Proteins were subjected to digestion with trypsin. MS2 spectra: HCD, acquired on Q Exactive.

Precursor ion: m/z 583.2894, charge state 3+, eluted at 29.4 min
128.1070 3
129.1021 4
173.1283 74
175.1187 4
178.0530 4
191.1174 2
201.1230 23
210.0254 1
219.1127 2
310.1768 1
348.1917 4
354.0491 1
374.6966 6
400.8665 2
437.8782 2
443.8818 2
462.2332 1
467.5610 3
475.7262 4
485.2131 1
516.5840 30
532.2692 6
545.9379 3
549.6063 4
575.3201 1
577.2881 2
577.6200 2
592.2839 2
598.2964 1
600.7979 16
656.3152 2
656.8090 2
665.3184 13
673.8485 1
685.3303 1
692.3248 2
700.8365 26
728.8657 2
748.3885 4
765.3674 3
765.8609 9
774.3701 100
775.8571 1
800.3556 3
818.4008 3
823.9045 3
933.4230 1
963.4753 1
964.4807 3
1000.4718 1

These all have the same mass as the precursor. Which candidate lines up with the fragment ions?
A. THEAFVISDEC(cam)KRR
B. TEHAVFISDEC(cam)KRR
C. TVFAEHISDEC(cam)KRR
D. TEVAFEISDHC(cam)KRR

Chosen: C (TVFAEHISDEC(cam)KRR). Counting the matched b and y ions gives 9 for A, 9 for B, 15 for C and 4 for D.

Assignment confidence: very high, 99%
Fragment annotation: 173.1283 a2 | 175.1187 y1 | 191.1174 internal FA-CO | 201.1230 b2 | 219.1127 internal FA | 310.1768 y4 2+ | 348.1917 b3 | 374.6966 y5 2+ | 467.5610 y11 3+ | 475.7262 y7 2+ | 485.2131 internal FAEH | 516.5840 y12 3+ | 532.2692 y8 2+ | 549.6063 y13 3+ | 577.2881 precursor-H2O 3+ | 577.6200 precursor-H2O 3+ 13C | 592.2839 y9-NH3 2+ | 600.7979 y9 2+ | 656.3152 y10-H2O 2+ | 656.8090 y10-NH3 2+ | 665.3184 y10 2+ | 685.3303 b6 | 692.3248 y11-NH3 2+ | 700.8365 y11 2+ | 748.3885 y5 | 765.3674 y12-H2O 2+ | 765.8609 y12-NH3 2+ | 774.3701 y12 2+ | 823.9045 y13 2+ | 933.4230 y7-NH3 | 1000.4718 b9